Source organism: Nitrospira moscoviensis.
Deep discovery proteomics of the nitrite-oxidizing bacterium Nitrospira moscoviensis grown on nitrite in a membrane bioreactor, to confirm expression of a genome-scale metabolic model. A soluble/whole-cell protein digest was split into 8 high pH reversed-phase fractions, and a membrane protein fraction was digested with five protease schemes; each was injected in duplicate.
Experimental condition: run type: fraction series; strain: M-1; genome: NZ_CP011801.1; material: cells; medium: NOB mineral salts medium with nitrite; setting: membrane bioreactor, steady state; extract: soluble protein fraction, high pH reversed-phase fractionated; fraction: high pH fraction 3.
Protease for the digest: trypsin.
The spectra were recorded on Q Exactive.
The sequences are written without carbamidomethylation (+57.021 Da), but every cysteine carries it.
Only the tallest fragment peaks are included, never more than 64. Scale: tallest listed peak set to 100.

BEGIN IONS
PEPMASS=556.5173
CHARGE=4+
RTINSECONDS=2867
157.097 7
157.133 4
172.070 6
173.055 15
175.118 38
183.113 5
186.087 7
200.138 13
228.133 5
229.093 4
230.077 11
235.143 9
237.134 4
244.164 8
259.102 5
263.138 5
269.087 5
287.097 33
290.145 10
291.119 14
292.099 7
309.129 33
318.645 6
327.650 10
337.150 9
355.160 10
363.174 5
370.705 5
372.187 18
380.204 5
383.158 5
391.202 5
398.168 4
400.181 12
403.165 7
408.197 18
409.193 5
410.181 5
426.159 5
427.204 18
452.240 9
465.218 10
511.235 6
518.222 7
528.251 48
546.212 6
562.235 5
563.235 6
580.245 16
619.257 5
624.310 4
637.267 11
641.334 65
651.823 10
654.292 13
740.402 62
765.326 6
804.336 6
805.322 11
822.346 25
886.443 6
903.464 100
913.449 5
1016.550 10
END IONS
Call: GNHVGDGQGVGDNIYVITHDR 55%; or GNHVGDGQGVGNDIYVITHDR 45%
More than one peptide fits the precursor and some of the fragments.
Fragment matches (best match):
175.118  y(1)
290.145  y(2)
427.204  y(3)
528.251  y(4)
641.334  y(5)
740.402  y(6)
370.705  y(6)++
903.464  y(7)
452.240  y(7)++
1016.550  y(8)
651.823  y(11)++
172.070  b(2)
309.129  b(3)
408.197  b(4)
465.218  b(5)
580.245  b(6)
637.267  b(7)
765.326  b(8)
822.346  b(9)
409.193  y(3)-H2O
410.181  y(3)-NH3
624.310  y(5)-NH3
886.443  y(7)-NH3
291.119  b(3)-H2O
562.235  b(6)-H2O
619.257  b(7)-H2O
804.336  b(9)-H2O
805.322  b(9)-NH3
403.165  b(9)-NH3++
380.204  a(4)
157.097  int(VG)
173.055  int(GD)
186.087  int(GQ)
200.138  int(NI-CO)
228.133  int(NI)
230.077  int(DN)
235.143  int(YV-CO)
237.134  int(HV)
263.138  int(YV)
287.097  int(GDN)
400.181  int(GDNI)